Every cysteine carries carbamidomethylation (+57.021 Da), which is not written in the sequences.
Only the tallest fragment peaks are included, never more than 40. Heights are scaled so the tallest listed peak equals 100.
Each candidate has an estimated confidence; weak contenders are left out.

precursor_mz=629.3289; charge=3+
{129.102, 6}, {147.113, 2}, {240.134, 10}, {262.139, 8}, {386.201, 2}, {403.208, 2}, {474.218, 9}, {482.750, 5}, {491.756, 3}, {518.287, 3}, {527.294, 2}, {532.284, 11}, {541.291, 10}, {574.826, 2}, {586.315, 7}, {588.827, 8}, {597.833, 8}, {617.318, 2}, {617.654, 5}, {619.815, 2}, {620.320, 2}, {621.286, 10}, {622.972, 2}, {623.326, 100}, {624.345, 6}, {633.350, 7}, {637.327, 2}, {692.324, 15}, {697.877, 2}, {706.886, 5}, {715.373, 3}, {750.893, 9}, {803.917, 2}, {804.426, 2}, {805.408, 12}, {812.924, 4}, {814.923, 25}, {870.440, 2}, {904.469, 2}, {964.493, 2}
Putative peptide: EKQARPGSGAVLAFPDDK (very high)
Modifications: none
Theoretical neutral mass: 1884.9694 Da
Error: -2.4 ppm
Backbone bonds with an ion: 12 of 17
Neutral mass: 1884.965 Da
Stretches of unproven order: P6-A10, P15-D16
Peak assignments:
129.102  y1-H2O
147.113  y1
240.134  b2-H2O
262.139  y2
386.201  b3
403.208  y7++
474.218  y4
482.750  b10-H2O++
491.756  b10++
532.284  b11-H2O++
541.291  b11++
586.315  y17+++
588.827  b12-H2O++
597.833  b12++
621.286  y5
623.326  p-H2O+++
624.345  b13-H2O++
633.350  b13++
637.327  y13++
692.324  y6
697.877  b14-H2O++
706.886  b14++
715.373  y14++
750.893  y15++
803.917  b16-H2O++
804.426  b16-H2O++ isotope
805.408  y7
812.924  b16++
814.923  y16++
870.440  b17++
904.469  y8
964.493  b10-H2O

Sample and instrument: The sample: run type: standard. These are HCD spectra. The peptides are synthetic standards.